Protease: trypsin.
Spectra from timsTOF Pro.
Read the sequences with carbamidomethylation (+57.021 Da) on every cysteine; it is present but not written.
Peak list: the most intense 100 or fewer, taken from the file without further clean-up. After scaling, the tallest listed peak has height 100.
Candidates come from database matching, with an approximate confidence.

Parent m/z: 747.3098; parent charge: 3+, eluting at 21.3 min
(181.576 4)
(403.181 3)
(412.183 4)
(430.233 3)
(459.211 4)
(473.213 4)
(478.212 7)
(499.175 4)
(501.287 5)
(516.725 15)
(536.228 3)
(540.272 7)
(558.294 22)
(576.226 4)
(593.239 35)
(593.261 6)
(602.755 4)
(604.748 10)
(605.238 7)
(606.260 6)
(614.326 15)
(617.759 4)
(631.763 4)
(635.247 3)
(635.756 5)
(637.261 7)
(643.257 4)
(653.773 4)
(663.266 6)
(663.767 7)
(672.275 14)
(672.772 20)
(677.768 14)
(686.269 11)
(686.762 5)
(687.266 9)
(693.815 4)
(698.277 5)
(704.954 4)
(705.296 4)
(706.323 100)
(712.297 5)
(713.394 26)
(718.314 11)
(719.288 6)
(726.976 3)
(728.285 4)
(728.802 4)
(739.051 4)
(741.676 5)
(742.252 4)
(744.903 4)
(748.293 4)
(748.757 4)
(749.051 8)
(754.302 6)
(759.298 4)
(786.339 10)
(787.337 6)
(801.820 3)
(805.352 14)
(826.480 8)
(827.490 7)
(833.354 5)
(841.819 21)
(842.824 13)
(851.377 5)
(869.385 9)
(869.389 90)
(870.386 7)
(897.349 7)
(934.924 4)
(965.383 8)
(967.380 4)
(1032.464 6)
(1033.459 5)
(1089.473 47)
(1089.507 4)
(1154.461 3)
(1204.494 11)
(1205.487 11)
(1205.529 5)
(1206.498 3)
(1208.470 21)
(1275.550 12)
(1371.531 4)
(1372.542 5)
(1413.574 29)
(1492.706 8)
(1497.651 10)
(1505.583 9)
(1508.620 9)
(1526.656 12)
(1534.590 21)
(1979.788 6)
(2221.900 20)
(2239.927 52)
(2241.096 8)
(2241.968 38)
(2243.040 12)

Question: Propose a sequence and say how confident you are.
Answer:
  KDSVQCSCADGYYLDTDDK, confident, 99%

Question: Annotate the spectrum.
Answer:
mz,ion
403.18,b7^2+
430.23,b4
478.21,y4
516.73,y8^2+
536.23,y9-H2O^2+
540.27,b5-H2O
558.29,b5
576.23,b10^2+
593.24,y5
602.76,y10^2+
604.75,b11^2+
637.26,y16^3+
677.77,b12-NH3^2+
686.27,b12^2+
706.32,y6
718.31,b6
759.30,b13-NH3^2+
805.35,b7
841.82,y14^2+
851.38,y7-H2O
869.39,y7
870.39,y7 iso1
897.35,y15-NH3^2+
965.38,b8
1032.46,y8
1033.46,y8 iso1
1089.47,y9
1204.49,y10
1205.49,y10 iso1
1206.50,y10 iso2
1208.47,b11
1275.55,y11
1371.53,b12
1372.54,b12 iso1
1505.58,y13-NH3
1534.59,b13
1979.79,y17-NH3